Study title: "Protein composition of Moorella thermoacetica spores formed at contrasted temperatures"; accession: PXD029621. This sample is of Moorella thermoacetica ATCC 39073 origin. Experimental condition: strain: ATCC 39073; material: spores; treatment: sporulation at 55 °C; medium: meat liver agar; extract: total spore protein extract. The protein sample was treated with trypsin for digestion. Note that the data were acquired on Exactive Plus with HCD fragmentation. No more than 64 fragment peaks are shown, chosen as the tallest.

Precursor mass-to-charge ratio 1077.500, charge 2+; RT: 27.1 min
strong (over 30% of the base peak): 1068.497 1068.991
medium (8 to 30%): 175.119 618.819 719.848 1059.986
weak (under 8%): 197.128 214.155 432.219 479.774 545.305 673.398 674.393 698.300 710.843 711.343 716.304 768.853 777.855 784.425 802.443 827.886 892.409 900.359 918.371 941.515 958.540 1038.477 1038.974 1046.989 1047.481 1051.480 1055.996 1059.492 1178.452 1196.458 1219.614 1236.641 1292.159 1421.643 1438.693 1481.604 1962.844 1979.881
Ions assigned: 175.119 (y1), 214.155 (a2), 432.219 (y3), 545.305 (y4), 618.819 (y9 2+), 673.398 (y5), 698.300 (b6-H2O), 710.843 (y11-H2O 2+), 711.343 (y11-NH3 2+), 716.304 (b6), 719.848 (y11 2+), 768.853 (y12-NH3 2+), 784.425 (y6-H2O), 802.443 (y6), 827.886 (y13 2+), 892.409 (y14 2+), 900.359 (b8-H2O), 918.371 (b8), 941.515 (y7-NH3), 958.540 (y7), 1068.497 (p-H2O 2+), 1068.991 (p-NH3 2+), 1178.452 (b10-H2O), 1196.458 (b10), 1219.614 (y9-NH3), 1236.641 (y9), 1438.693 (y11), 1481.604 (b12), 1962.844 (b16-NH3), 1979.881 (b16)
Sequence: QIEETDSDYDREKLQER
Match confidence: firm, 99%
Modified residues: none
Chemical formula: C88H140N26O37
Calculated monoisotopic mass: 2152.9873 Da
Share of listed intensity explained: 88%
Bonds covered: 10 of 16
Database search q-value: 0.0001
Measured neutral mass: 2152.985 Da
Order not shown by the fragments: Q1-E3, T5-D6, S7-D8, Y9-D10, Q15-E16